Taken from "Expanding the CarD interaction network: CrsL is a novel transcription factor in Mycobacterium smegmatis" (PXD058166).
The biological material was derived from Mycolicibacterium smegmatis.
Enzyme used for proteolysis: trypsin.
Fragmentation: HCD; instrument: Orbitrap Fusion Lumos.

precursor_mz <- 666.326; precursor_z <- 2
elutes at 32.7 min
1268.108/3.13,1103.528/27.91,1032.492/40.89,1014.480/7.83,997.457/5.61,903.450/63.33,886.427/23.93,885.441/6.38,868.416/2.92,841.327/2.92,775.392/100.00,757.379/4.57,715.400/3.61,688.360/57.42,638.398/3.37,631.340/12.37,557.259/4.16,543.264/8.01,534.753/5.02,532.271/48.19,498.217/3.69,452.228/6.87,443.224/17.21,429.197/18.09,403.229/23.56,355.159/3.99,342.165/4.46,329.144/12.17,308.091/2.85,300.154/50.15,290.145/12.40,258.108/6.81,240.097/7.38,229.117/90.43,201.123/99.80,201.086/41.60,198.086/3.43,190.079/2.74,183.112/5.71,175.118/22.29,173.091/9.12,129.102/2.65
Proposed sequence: DLAEQSGVELDR - secure, 99%
Modified residues: none
Theoretical neutral mass: 1330.6365 Da
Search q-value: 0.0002
From protein: NADH:ubiquinone reductase (non-electrogenic) (ndh, A0QYD6)
Protein positions: 285-296
Taxon: Mycolicibacterium smegmatis
Observed mass: 1330.637 Da
Fragment annotation: 175.12 -> y1; 290.15 -> y2; 403.23 -> y3; 532.27 -> y4; 631.34 -> y5; 688.36 -> y6; 775.39 -> y7; 903.45 -> y8; 452.23 -> y8²⁺; 1032.49 -> y9; 1103.53 -> y10; 229.12 -> b2; 300.15 -> b3; 429.20 -> b4; 557.26 -> b5; 757.38 -> y7-H2O; 885.44 -> y8-H2O; 886.43 -> y8-NH3; 443.22 -> y8-H2O²⁺; 1014.48 -> y9-H2O; 543.26 -> y10-H2O²⁺; 201.12 -> a2; 173.09 -> int AE-CO; 201.09 -> int AE; 240.10 -> int EQ-H2O; 258.11 -> int EQ; 329.14 -> int AEQ